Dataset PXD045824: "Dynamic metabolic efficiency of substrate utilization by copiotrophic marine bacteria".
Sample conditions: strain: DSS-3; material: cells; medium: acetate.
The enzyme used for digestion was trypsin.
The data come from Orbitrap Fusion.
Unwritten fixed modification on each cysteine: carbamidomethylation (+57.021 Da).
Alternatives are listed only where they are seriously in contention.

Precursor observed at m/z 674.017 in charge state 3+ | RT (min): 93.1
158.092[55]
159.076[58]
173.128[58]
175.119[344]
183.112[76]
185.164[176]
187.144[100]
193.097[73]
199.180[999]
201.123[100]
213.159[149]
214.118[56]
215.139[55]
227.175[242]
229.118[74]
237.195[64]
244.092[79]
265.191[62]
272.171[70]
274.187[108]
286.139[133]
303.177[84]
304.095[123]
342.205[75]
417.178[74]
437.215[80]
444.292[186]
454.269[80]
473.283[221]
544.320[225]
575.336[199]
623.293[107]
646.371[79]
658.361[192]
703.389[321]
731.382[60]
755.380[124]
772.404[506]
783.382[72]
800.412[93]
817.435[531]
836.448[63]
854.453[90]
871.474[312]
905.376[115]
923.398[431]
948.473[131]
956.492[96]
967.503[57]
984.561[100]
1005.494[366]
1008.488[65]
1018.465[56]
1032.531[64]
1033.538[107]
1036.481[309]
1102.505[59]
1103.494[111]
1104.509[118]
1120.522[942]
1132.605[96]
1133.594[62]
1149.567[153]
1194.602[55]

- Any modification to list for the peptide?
  Nope.

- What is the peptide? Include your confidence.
  1. EVAHWGGADILVNNAGIQR | very high, 99%

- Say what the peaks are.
  y1 +R (175.119), y2 +Q (303.177), y4 +GI (473.283), y5 +A (544.320), y6 +N (658.361), y7 +N (772.404), y8 +V (871.474), y9 +L (984.561), b2 +EV (229.118), b4 +AH (437.215), b5 +W (623.293), b9 (923.398), b10 +I (1036.481), b11 +L (1149.567), y1-NH3 (158.092), y7-NH3 (755.380), y8-NH3 (854.453), b10-H2O (1018.465), a2 (201.123), a10 (1008.488), internal-GAD (244.092)

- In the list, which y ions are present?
  y1, y2, y4, y5, y6, y7, y8 and y9.

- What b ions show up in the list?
  b2, b4, b5, b9, b10 and b11.

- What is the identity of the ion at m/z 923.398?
  Identity of m/z 923.398: b9 - the first 9 residues (EVAHWGGAD), charge 1+.

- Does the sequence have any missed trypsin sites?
  None present.